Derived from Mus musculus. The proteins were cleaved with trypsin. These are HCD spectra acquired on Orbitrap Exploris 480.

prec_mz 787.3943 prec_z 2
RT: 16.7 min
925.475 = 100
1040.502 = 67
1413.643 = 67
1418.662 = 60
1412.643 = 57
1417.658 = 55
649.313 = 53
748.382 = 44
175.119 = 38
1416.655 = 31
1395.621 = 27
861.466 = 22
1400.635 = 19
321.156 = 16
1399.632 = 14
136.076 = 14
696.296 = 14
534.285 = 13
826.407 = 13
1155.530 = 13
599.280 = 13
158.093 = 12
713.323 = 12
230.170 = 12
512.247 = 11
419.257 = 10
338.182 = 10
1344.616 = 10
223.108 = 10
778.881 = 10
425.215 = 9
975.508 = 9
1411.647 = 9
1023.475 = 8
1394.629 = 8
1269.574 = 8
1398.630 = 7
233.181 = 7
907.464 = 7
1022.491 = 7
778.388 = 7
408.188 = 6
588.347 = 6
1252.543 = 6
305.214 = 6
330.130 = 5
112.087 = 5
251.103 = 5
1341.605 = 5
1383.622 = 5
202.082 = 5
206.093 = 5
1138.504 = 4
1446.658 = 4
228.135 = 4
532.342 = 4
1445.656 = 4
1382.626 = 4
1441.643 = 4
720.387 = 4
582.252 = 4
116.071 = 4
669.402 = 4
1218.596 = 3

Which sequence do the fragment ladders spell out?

Charge 2+ and m/z 787.3943 put the neutral mass of the precursor at 1572.774 Da.

From the C-terminus, the y series, with water plus one proton (19.018) as its origin:
y1 175.119: +156.101 = R
y2 338.182: +163.063 = Y
y3 425.215: +87.033 = S
y4 512.247: +87.032 = S
y5 599.280: +87.033 = S
y6 713.323: +114.043 = N
y7 826.407: +113.084 = L/I
y8 925.475: +99.068 = V
y9 1040.502: +115.027 = D
y10 1155.530: +115.028 = D
Delta mass, final y ion to intact peptide (MH+): 418.25 = N with the terminal +304.21

The b ladder begins at 1.007 (a proton) and is read from the N-terminus:
b1 419.257: +418.250 = N with the terminal +304.21
b2 534.285: +115.028 = D
b3 649.313: +115.028 = D
b4 748.382: +99.069 = V
b5 861.466: +113.084 = L/I
b6 975.508: +114.042 = N

The matching peptide is (tmtpro)-NDDVINSSSYR; 1572.770 Da is its calculated mass. Telling L from I takes more than these masses.

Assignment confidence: 99%
Matched peaks: 112.087 is Imm-R-NH3, 136.076 is Imm-Y, 158.093 is y1-NH3, 175.119 is y1, 202.082 is internal NS, 223.108 is internal SY-CO, 228.135 is internal IN, 251.103 is internal SY, 305.214 is intact tag, 321.156 is y2-NH3, 330.130 is internal DDV, 338.182 is y2, 408.188 is y3-NH3, 419.257 is b1, 425.215 is y3, 512.247 is y4, 534.285 is b2, 582.252 is y5-NH3, 599.280 is y5, 649.313 is b3, 696.296 is y6-NH3, 713.323 is y6, 720.387 is a4, 748.382 is b4, 778.388 is precursor-H2O++, 778.881 is precursor-NH3++, 826.407 is y7, 861.466 is b5, 907.464 is y8-H2O, 925.475 is y8, 975.508 is b6, 1022.491 is y9-H2O, 1023.475 is y9-NH3, 1040.502 is y9, 1138.504 is y10-NH3, 1155.530 is y10, 1218.596 is b9-H2O